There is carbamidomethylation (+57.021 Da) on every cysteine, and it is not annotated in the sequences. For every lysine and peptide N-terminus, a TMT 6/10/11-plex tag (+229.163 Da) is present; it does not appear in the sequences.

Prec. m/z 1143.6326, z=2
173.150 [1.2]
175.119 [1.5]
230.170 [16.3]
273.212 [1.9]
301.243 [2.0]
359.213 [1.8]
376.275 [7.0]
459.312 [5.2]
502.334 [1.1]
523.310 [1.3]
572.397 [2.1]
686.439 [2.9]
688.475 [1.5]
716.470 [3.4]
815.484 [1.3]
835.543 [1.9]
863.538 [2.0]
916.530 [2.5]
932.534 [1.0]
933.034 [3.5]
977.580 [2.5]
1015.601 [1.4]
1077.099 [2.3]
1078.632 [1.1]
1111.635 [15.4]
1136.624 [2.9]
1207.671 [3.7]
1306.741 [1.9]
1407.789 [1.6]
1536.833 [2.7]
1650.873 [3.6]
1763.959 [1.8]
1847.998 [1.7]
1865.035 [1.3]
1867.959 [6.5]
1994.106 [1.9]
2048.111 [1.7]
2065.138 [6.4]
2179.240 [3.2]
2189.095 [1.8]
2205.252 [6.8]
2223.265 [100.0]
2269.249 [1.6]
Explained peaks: 376.275 [y1], 523.310 [y2], 359.213 [b1], 716.470 [b2], 863.538 [b3], 977.580 [b4], 1078.632 [b5], 1207.671 [b6], 1306.741 [b7], 1407.789 [b8], 1536.833 [b9], 1650.873 [b10], 1763.959 [b11], 459.312 [y2-CH4SO], 572.397 [y3-CH4SO], 686.439 [y4-CH4SO], 815.484 [y5-CH4SO], 916.530 [y6-CH4SO], 1015.601 [y7-CH4SO], 688.475 [a2], 835.543 [a3], 1111.635 [precursor-CH4SO++], 230.170 [cleaved tag]
Possible sequences:
1. EKFNTEVTENLM[+15.9949]K | near certain
Mods: oxidation on M12; Formula: C92[13C]12H171N20[15N]3O31S; Monoisotopic mass: 2285.2546 Da; Bond coverage: 12 of 12; Source protein: Large ribosomal subunit protein uL5 (rplE, Q99S33); Position in protein: 6-18; Organism: Staphylococcus aureus; Order not shown by the fragments: none

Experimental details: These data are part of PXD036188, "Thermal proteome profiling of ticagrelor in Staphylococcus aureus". The sample under study is from Staphylococcus aureus. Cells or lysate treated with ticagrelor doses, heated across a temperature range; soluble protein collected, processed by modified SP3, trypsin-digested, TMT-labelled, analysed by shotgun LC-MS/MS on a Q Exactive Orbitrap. Experimental condition: tmt mix: ticagrelor doses and temperatures (2D thermal proteome profiling). The protein sample was treated with trypsin for digestion. Note that the instrument was Q Exactive.